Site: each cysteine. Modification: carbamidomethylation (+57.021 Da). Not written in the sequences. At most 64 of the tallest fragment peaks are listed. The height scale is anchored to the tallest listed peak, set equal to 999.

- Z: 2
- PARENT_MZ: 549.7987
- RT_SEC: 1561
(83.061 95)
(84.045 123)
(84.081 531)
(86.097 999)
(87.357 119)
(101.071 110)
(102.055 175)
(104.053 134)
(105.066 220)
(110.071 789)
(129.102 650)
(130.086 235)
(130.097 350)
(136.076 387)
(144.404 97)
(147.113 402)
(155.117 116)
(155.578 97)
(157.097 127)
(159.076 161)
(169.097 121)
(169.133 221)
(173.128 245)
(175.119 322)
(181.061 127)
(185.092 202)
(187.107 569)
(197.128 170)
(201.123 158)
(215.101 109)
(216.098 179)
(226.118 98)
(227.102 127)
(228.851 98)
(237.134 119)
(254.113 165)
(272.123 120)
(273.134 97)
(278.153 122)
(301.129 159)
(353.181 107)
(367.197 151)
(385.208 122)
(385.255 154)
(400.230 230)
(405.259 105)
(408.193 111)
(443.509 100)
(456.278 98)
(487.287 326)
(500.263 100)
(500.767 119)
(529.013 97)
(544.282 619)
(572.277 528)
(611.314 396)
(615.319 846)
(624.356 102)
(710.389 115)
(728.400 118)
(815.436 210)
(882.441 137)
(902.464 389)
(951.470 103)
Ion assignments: 175.119: y1, 400.230: y4, 544.282: y6, 615.319: y7, 728.400: y8, 815.436: y9, 902.464: y10, 500.263: y11++, 197.128: b2, 710.389: y8-H2O, 353.181: b4-H2O, 169.133: a2, 216.098: int(AGS), 226.118: int(PGA), 254.113: int(PSS-H2O), 272.123: int(PSS), 385.208: int(PSSI), 86.097: immonium L/I, 500.767: y11++ 13C
Assignment: VPSSIAGSPGAR (firm, 99%)
Error: -0.1 ppm
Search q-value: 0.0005
Protein match: DENN domain containing 4C (DENND4C, A0A671YX40)
Position in protein: 1330-1341
Protein's organism: Sparus aurata

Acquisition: The material is from Sparus aurata. The sample: material: liver; trial: hypoxia; time: 48 h. Digestion protease: trypsin. The data come from Q Exactive.